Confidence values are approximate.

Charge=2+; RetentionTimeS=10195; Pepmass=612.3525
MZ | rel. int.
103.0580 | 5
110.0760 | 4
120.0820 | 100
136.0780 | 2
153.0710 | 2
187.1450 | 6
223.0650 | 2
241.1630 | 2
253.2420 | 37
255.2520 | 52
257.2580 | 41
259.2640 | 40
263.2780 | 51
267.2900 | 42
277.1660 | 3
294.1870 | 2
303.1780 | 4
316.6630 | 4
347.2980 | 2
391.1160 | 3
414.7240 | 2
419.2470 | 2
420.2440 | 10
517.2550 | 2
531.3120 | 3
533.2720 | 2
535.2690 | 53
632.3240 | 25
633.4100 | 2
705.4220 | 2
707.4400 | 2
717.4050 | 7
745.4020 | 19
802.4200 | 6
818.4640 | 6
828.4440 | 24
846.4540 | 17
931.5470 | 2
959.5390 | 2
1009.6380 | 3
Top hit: (tmtpro)-DDPLTLFV
Confidence: high, 90%
Next best: none
PTMs: a TMTpro tag on the N-terminus; Formula: C51[13C]7H91N9[15N]2O17; Precursor mass error: +11.0 ppm; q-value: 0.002
Annotation: 120.0820 -> Imm-F, 535.2690 -> b2, 632.3240 -> b3, 828.4440 -> b5-H2O, 745.4020 -> b4, 846.4540 -> b5, 420.2440 -> b1, 818.4640 -> a5, 959.5390 -> b6, 931.5470 -> a6, 517.2550 -> b2-H2O

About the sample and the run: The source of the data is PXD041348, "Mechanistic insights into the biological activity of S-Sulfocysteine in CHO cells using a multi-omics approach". Taxon: Cricetulus griseus. Conditions of this sample: run type: fraction series; strain: CHO-K1 GS; material: cells; extract: tryptic peptides, high pH reversed-phase fraction; fraction: fraction 2. The protein sample was treated with trypsin for digestion. The mass spectrometer used for acquisition was timsTOF Pro.